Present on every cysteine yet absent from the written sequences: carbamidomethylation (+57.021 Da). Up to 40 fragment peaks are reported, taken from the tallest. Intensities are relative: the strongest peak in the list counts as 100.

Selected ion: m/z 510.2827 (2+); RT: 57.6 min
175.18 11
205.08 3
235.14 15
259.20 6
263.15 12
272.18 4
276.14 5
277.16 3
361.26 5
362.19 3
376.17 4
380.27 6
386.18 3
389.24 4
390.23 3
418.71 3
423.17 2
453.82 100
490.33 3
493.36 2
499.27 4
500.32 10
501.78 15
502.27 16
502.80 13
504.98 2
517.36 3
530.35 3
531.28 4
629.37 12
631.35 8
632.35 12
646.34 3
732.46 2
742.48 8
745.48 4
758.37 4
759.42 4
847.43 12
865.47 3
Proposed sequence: FGALTQNIR
Certainty: highly likely, 90%
Intensity explained: 13%
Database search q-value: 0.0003
Protein match: Glutamate--cysteine ligase (AB1Y20_020018, A0AB34JW61)
Location: 204-212
Organism: Prymnesium parvum
Measured neutral mass: 1018.551 Da
Residues the ladder does not order: F1-G2, Q6-N7
Assigned peaks: 175.18 = y1 | 205.08 = b2 | 276.14 = b3 | 361.26 = a4 | 389.24 = b4 | 490.33 = b5 | 530.35 = y4 | 631.35 = y5 | 732.46 = b7

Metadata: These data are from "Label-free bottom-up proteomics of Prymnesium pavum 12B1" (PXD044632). Material from Prymnesium parvum was analysed. Experimental condition: strain: 12B1; material: lyophilized cell pellet; extract: tryptic peptides (urea/SDS lysate). Protease used: trypsin. Spectra were recorded on Orbitrap Fusion using CID fragmentation. Fragment m/z values are accurate only to about 0.5.